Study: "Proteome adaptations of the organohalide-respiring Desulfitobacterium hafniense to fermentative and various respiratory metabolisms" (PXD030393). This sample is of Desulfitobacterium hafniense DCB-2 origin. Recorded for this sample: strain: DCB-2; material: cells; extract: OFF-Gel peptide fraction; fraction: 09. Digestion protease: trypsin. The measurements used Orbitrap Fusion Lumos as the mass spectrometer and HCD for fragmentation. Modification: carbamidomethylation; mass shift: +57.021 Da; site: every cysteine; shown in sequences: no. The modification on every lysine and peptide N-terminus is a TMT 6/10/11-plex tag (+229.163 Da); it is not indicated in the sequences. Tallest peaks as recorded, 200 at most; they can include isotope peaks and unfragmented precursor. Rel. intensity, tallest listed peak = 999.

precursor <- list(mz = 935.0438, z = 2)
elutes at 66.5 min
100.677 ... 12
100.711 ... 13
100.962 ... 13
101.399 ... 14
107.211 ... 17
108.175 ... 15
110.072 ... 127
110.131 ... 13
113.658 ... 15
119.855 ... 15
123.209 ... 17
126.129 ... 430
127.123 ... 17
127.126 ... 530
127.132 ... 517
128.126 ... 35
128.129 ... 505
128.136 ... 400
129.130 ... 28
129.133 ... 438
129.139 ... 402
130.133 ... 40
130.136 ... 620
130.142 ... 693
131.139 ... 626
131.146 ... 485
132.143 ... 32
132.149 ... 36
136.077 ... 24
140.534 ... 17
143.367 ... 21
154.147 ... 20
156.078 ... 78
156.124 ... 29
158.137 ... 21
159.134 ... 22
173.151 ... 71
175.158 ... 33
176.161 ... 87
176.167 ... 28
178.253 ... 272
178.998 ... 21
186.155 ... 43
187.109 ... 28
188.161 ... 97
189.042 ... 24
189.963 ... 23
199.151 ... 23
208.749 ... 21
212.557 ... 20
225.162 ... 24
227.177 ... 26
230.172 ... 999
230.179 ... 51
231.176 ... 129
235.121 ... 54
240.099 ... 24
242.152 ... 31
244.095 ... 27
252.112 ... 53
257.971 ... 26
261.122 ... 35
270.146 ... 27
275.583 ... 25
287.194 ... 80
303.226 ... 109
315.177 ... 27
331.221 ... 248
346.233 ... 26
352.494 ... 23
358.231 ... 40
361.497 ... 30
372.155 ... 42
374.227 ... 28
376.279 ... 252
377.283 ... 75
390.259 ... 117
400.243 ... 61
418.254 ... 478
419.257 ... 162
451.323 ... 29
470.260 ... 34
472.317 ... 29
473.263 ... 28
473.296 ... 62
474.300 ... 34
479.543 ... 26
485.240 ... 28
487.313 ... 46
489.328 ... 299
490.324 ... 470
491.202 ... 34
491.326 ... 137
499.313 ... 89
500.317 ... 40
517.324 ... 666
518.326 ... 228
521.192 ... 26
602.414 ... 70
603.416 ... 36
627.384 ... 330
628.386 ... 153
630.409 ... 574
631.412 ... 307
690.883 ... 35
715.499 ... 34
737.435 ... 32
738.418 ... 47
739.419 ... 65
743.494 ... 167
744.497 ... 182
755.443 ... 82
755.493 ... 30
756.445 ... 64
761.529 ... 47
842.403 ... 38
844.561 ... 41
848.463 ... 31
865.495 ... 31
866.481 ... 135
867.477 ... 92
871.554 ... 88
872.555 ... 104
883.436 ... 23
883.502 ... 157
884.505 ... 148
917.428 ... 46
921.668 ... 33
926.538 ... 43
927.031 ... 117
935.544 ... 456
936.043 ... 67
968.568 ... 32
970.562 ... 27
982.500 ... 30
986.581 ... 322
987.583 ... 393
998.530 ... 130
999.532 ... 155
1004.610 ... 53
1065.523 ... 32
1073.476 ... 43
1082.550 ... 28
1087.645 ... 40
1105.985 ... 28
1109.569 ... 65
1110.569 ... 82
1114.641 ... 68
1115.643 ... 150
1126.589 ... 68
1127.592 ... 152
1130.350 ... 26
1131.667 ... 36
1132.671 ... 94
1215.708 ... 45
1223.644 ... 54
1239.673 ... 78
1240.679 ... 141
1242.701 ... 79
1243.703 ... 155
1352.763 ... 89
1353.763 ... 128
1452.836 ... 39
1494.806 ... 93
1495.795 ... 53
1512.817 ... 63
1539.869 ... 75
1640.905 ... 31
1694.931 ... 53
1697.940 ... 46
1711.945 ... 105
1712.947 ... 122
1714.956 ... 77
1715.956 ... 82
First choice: TSVLLQDQQHNK (confidence 0.99)
PTMs: only the fixed ones | Molecular formula: C75[13C]8H139N21[15N]2O25 | Monoisotopic mass: 1868.0522 Da | From protein: Histone deacetylase superfamily (Dhaf_2733, B8FWE7) | Protein positions: 417-428
Peak labels: 230.172 is tag ion, 130.142 is reporter, 517.324 is b3, 131.139 is reporter, 130.136 is reporter, 630.409 is b4, 127.126 is reporter, 127.132 is reporter, 128.129 is reporter, 131.146 is reporter, 418.254 is b2, 490.324 is y2, 129.133 is reporter, 126.129 is reporter, 129.139 is reporter, 128.136 is reporter, 987.583 is b7 isotope, 627.384 is y3, 986.581 is b7, 631.412 is b4 isotope, 489.328 is a3, 376.279 is y1, 331.221 is b1, 518.326 is b3 isotope, 743.494 is b5, 419.257 is b2 isotope, 883.502 is y5, 999.532 is y6 isotope, 628.386 is y3 isotope, 884.505 is y5 isotope, 491.326 is y2 isotope, 866.481 is y5-NH3, 998.530 is y6, 231.176 is tag ion isotope, 1353.763 is y9 isotope, 110.072 is immonium H, 390.259 is a2, 303.226 is a1, 867.477 is y5-NH3 isotope, 1352.763 is y9, 499.313 is b3-H2O, 871.554 is b6, 755.443 is y4, 1110.569 is y7-NH3 isotope, 1242.701 is b9, 1239.673 is y8, 377.283 is y1 isotope, 602.414 is a4, 1114.641 is b8, 1126.589 is y7, 1109.569 is y7-NH3, 756.445 is y4 isotope, 473.296 is y2-NH3, 400.243 is b2-H2O, 252.112 is int(HN), 738.418 is y4-NH3, 926.538 is prec-NH3++, 372.155 is int(QDQ), 500.317 is b3-H2O isotope, 130.133 is reporter, 132.149 is reporter isotope, 603.416 is a4 isotope, 128.126 is reporter, 474.300 is y2-NH3 isotope, 715.499 is a5, 968.568 is b7-H2O, 737.435 is y4-H2O, 132.143 is reporter isotope, 242.152 is int(LQ), 129.130 is reporter, 485.240 is int(LQDQ), 187.109 is int(SV), 244.095 is int(QD), 227.177 is int(LL), 127.123 is reporter